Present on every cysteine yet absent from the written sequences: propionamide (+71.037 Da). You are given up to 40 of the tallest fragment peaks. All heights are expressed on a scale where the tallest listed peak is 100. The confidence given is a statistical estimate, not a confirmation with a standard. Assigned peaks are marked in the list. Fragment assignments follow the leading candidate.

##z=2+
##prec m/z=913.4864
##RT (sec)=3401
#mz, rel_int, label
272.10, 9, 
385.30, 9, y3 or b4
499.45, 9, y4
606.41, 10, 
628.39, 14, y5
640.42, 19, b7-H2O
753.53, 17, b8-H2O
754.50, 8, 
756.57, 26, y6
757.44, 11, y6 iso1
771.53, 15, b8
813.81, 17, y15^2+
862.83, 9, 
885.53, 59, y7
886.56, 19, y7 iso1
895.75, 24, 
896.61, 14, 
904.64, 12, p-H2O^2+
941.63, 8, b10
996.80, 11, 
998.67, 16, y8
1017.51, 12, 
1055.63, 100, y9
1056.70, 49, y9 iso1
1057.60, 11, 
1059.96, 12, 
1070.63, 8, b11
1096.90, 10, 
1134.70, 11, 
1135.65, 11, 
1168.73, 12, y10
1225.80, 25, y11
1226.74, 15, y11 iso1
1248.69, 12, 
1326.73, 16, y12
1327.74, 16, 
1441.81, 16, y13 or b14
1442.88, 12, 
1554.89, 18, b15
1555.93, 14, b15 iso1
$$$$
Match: ISIADTGIGIEQENLPR
Probability correct: 99%
Modifications: none; Molecular formula: C78H132N22O28; Monoisotopic mass: 1824.9581 Da; Precursor error: +0.1 ppm; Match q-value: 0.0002; Precursor neutral mass: 1824.958 Da; Order taken from the database: I1-S2, I3-D5, N14-L15, P16-R17

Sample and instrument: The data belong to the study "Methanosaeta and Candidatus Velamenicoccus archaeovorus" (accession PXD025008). Sample details: run type: fraction series; organism: Methanosaeta and Candidatus Velamenicoccus archaeovorus (enrichment culture); material: cells; medium: methanogenic medium with limonene as carbon source; extract: 10 000 S pellet (10kS cells); fraction: gel slice 02. The peptides come from proteins digested with trypsin. How were the spectra acquired? On LTQ Orbitrap Velos, using CID. Fragments were measured at unit resolution, so match them within 0.5 m/z.